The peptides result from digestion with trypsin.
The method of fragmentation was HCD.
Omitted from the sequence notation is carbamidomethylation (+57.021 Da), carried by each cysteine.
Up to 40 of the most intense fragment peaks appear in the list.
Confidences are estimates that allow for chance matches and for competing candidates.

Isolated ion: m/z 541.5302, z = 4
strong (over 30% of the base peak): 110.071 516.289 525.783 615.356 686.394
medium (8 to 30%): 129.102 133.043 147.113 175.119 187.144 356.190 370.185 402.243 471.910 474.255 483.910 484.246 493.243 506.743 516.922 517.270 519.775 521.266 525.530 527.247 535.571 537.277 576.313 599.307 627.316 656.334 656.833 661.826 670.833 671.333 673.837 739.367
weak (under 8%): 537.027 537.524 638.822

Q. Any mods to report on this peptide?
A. Yes (oxidation on M4).

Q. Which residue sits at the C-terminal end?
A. Residue: arginine (R).

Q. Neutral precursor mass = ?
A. By the relation M = (m/z − 1.00728) × 4, M is 2162.092 Da.

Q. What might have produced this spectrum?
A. RINM[+15.9949]AHLCIAGSHAVNGVAR
Confidence: secure, 99%

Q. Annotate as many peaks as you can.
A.
110.071  immonium H
133.043  immonium C(cam)
175.119  y1
370.185  b6++
402.243  y4
493.243  b13+++
506.743  b8++
516.289  y5
516.922  b14+++
519.775  y11++
521.266  y15+++
525.530  parent-CH4SO++++
525.783  parent-CH4SO++++ iso1
537.027  parent-H2O++++
537.277  parent-NH3++++
537.524  parent-NH3++++ iso1
576.313  y12++
615.356  y6
627.316  b11++
656.334  y13++
656.833  y13++ iso1
661.826  b12-H2O++
670.833  b12++
671.333  b12++ iso1
686.394  y7
739.367  b6